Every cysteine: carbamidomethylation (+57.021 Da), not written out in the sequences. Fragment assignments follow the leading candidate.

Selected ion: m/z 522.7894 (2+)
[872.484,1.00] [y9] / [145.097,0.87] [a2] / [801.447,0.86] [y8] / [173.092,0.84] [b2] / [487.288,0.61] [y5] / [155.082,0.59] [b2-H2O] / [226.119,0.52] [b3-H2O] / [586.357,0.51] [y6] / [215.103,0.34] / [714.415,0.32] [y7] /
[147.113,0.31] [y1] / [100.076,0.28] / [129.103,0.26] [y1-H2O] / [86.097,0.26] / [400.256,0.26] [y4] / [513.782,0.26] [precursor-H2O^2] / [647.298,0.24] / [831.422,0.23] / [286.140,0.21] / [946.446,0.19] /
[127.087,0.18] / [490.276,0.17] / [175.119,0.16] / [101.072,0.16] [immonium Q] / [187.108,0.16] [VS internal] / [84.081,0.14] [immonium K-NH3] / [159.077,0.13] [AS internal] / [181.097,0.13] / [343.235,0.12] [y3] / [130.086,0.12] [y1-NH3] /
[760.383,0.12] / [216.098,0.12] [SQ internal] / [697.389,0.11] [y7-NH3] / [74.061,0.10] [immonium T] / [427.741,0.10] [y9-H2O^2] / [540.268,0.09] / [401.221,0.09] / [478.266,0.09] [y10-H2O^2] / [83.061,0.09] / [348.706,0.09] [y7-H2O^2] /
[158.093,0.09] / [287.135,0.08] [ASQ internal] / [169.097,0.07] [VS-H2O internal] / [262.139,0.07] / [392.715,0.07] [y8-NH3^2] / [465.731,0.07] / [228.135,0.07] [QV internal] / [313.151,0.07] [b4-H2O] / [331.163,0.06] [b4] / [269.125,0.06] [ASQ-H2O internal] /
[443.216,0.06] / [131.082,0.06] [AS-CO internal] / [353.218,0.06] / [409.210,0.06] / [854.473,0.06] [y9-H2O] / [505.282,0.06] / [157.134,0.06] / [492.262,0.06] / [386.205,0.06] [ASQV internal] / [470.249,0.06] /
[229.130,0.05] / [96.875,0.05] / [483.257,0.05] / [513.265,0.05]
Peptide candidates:
#1 ATASQVSGPVK (0.99)
PTMs: none
Error: +3.0 ppm
Backbone bonds with an ion: 8 of 10
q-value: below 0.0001
Measured neutral mass: 1043.564 Da

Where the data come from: Recorded for this sample: organism: Synechococcus; treatment: cyanophage infection. Proteins were digested with trypsin. Tandem mass spectra were obtained on Q Exactive by means of HCD fragmentation.